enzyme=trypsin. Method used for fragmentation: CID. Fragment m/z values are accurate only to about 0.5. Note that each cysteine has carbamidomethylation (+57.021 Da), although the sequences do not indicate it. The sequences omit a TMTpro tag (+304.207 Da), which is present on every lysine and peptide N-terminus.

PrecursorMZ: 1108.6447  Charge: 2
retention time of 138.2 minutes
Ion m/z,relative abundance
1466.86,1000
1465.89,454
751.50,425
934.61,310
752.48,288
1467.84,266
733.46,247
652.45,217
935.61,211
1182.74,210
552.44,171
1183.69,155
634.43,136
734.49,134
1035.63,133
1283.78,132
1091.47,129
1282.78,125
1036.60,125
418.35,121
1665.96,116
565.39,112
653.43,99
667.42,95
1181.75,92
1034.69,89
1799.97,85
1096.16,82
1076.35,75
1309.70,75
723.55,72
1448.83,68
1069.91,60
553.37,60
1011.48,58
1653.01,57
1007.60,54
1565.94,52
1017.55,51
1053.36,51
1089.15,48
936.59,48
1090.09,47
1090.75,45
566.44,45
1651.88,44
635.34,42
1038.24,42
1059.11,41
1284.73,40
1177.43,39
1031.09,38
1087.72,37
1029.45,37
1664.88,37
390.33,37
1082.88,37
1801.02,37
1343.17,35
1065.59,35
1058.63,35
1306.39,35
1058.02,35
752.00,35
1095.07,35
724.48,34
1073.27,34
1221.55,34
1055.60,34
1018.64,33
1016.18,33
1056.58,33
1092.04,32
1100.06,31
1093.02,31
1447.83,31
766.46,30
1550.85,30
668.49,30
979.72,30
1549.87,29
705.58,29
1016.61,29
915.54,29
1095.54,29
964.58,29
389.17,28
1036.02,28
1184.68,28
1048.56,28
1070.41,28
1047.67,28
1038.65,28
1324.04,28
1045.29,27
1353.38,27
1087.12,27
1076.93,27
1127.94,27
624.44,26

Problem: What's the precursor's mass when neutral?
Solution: 2215.275 Da, calculated as (m/z − 1.00728) × 2.

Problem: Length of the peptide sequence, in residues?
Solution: Residue count: 15.

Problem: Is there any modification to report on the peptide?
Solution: No reportable modification.

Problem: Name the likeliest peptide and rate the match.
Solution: LFSVPSVFTPAVDTK (confident)

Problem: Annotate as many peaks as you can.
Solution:
- a1, 390.33
- b1, 418.35
- y2, 552.44
- y2 isotope, 553.37
- b2, 565.39
- b2 isotope, 566.44
- a3, 624.44
- b3-H2O, 634.43
- b3-H2O isotope, 635.34
- b3, 652.45
- b3 isotope, 653.43
- y3, 667.42
- y3 isotope, 668.49
- a4, 723.55
- b4-H2O, 733.46
- b4-H2O isotope, 734.49
- b4, 751.50
- y4, 766.46
- y6, 934.61
- b6, 935.61
- b6 isotope, 936.59
- b7-H2O, 1016.61
- b7, 1034.69
- y7, 1035.63
- b8, 1181.75
- y8, 1182.74
- y8 isotope, 1183.69
- b9, 1282.78
- y11-H2O, 1447.83
- y11-NH3, 1448.83
- y11, 1465.89
- b12, 1549.87
- b12 isotope, 1550.85
- y13, 1651.88
- b13, 1664.88

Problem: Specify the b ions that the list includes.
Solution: b1, b2, b3, b4, b6, b7, b8, b9, b12 and b13.